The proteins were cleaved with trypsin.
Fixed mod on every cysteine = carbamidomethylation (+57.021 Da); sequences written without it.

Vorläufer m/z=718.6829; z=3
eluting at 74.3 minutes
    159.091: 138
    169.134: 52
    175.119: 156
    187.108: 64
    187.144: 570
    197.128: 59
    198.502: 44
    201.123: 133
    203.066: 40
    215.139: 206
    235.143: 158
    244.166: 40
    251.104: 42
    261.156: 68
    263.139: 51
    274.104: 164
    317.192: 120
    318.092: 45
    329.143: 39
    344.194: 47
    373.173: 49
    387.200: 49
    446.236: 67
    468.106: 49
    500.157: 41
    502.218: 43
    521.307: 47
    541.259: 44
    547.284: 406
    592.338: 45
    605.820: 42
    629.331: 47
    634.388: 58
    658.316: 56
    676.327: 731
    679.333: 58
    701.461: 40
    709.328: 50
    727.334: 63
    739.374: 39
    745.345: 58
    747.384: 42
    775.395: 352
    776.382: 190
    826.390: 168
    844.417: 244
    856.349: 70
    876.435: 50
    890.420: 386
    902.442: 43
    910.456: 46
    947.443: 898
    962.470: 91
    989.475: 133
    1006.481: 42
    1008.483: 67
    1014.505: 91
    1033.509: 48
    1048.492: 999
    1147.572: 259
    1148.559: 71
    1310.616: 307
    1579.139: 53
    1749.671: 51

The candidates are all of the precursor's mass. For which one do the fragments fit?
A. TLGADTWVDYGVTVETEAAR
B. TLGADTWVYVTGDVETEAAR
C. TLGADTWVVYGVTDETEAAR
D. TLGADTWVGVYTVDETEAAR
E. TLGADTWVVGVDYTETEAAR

Choice B (TLGADTWVYVTGDVETEAAR). The b and y ion matches total 11 for A, 14 for B, 10 for C, 10 for D and 9 for E.

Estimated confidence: 0.99
Fragment annotation:
159.091	Imm-W
175.119	y1
187.144	a2
197.128	b2-H2O
201.123	internal VT
215.139	b2
235.143	internal VY-CO
244.166	a3
263.139	internal VY
274.104	internal TGD
317.192	y3
373.173	internal VTGD
387.200	internal TWV
446.236	y4
541.259	b6-H2O
547.284	y5
658.316	y6-H2O
676.327	y6
727.334	b7-H2O
745.345	b7
775.395	y7
844.417	b8
890.420	y8
947.443	y9
989.475	b9-H2O
1048.492	y10
1147.572	y11
1310.616	y12